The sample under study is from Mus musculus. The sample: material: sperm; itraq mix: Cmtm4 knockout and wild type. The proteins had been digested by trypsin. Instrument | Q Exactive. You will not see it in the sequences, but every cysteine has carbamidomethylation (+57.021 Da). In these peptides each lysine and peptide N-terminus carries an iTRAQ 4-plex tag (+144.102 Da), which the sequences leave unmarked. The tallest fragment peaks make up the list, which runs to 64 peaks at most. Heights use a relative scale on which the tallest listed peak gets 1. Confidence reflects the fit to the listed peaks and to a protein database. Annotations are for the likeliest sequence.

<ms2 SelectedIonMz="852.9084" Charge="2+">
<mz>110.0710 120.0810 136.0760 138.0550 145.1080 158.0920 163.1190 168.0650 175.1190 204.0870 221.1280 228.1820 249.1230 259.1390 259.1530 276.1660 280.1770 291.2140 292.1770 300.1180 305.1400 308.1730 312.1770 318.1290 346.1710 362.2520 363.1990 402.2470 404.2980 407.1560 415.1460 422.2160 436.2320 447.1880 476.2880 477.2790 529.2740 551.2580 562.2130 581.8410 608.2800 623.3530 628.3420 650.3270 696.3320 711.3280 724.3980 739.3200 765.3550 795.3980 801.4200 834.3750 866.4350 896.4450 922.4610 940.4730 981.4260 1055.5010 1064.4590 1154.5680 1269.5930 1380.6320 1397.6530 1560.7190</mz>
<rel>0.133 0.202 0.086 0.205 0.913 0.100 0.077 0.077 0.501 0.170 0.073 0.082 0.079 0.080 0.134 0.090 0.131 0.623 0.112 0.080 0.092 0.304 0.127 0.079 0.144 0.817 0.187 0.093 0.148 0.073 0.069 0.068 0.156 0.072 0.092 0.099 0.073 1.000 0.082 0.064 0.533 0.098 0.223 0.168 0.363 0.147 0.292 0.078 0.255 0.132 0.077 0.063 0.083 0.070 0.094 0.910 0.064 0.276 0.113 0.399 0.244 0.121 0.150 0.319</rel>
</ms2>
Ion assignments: 175.1190 is y1; 276.1660 is y2; 363.1990 is y3; 476.2880 is y4; 623.3530 is y5; 724.3980 is y6; 940.4730 is y8; 1055.5010 is y9; 1154.5680 is y10; 1269.5930 is y11; 1397.6530 is y12; 308.1730 is b1; 436.2320 is b2; 551.2580 is b3; 650.3270 is b4; 765.3550 is b5; 981.4260 is b7; 158.0920 is y1-NH3; 259.1390 is y2-NH3; 346.1710 is y3-NH3; 922.4610 is y8-H2O; 1380.6320 is y12-NH3; 834.3750 is b6-H2O; 1064.4590 is b8-H2O; 280.1770 is a1; 221.1280 is int TF-CO; 249.1230 is int TF; 300.1180 is int SET-H2O; 318.1290 is int SET; 120.0810 is imm(F); 136.0760 is imm(Y); 145.1080 is tag ion
Putative peptide: YQDVDSETFISTR
Reliability: firm, 99%
Modifications: only the fixed ones
Chemical formula: C71[13C]3H113N18[15N]O27
Calculated mass: 1703.8124 Da
Error: -6.0 ppm
Taxon: Mus musculus
Neutral mass: 1703.802 Da